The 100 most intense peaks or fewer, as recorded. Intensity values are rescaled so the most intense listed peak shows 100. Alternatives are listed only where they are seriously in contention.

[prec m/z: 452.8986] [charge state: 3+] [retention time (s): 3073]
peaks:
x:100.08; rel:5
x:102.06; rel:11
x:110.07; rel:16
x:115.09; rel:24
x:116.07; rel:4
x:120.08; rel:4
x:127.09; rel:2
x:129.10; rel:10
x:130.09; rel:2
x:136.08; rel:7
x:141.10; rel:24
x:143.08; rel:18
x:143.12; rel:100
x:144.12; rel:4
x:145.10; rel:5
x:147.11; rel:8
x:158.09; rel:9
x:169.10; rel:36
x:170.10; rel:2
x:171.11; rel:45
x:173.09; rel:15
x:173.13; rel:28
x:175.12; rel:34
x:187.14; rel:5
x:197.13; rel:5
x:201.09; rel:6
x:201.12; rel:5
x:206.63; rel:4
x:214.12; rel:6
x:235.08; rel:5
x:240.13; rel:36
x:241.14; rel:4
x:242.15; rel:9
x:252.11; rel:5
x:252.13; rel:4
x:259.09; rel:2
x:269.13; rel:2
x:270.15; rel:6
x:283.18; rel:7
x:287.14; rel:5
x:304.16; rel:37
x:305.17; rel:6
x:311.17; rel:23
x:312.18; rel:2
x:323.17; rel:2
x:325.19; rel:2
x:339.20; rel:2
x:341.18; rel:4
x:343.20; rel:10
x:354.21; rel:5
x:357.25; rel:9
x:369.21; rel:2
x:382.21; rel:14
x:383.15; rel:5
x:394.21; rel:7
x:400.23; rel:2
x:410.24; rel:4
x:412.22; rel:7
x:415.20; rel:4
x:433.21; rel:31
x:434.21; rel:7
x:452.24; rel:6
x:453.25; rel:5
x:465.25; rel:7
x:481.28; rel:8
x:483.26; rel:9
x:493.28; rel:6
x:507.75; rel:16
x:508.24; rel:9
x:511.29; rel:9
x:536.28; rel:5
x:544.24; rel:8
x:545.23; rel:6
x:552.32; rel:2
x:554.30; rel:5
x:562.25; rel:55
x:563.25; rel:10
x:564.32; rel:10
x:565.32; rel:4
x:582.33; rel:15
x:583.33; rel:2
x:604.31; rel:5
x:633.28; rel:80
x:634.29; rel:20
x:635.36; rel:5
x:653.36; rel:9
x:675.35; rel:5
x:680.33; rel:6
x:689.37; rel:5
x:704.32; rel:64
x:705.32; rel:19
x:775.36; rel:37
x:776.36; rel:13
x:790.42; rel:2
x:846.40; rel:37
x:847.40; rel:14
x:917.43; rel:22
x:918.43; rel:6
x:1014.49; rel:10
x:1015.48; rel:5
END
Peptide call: AVATPAAAAAEEER, very high, 99%
Elemental formula: C56H93N17O22
Calculated monoisotopic mass: 1355.6681 Da
Explained intensity: 81%
Protein match: Large neutral amino acids transporter small subunit 1 (Slc7a5, Q9Z127)
Position in protein: 10-23
Neutral mass: 1355.674 Da
Order taken from the database: A1-V2
Ions assigned: [(102.06, "immonium E"), (115.09, "internal AA-CO"), (141.10, "internal PA-CO"), (143.08, "internal AA"), (143.12, "a2"), (144.12, "a2 13C"), (145.10, "internal AT-CO"), (158.09, "y1-NH3"), (169.10, "internal PA"), (170.10, "internal PA 13C"), (171.11, "b2"), (173.09, "internal AT"), (175.12, "y1"), (201.09, "internal AE"), (214.12, "internal AAA"), (240.13, "internal PAA"), (241.14, "internal PAA 13C"), (242.15, "b3"), (252.13, "internal ATP-H2O"), (259.09, "internal EE"), (270.15, "internal ATP"), (287.14, "y2-NH3"), (304.16, "y2"), (305.17, "y2 13C"), (311.17, "internal PAAA"), (312.18, "internal PAAA 13C"), (325.19, "b4-H2O"), (341.18, "internal ATPA"), (343.20, "b4"), (369.21, "internal VATP"), (382.21, "internal PAAAA"), (415.20, "y3-H2O"), (433.21, "y3"), (434.21, "y3 13C"), (453.25, "internal PAAAAA"), (493.28, "b6-H2O"), (507.75, "y10^2"), (508.24, "y10^2 13C"), (511.29, "b6"), (544.24, "y4-H2O"), (562.25, "y4"), (563.25, "y4 13C"), (564.32, "b7-H2O"), (582.33, "b7"), (583.33, "b7 13C"), (633.28, "y5"), (634.29, "y5 13C"), (635.36, "b8-H2O"), (653.36, "b8"), (704.32, "y6"), (705.32, "y6 13C"), (775.36, "y7"), (776.36, "y7 13C"), (846.40, "y8"), (847.40, "y8 13C"), (917.43, "y9"), (918.43, "y9 13C"), (1014.49, "y10")]

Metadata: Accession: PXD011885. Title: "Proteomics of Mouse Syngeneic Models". The sample was prepared from Mus musculus. Lysis in 100 mM sodium carbonate; 20,000 g pellet as membrane fraction solubilised in RIPA; FASP digestion with trypsin/LysC; nano-LC C18 EASY-Spray column on Q Exactive, label-free (LFQ). Conditions of this sample: strain: F9; tumor type: teratocarcinoma; extract: membrane-enriched fraction. Enzyme used for proteolysis: trypsin. Instrument = Q Exactive; fragmentation = HCD.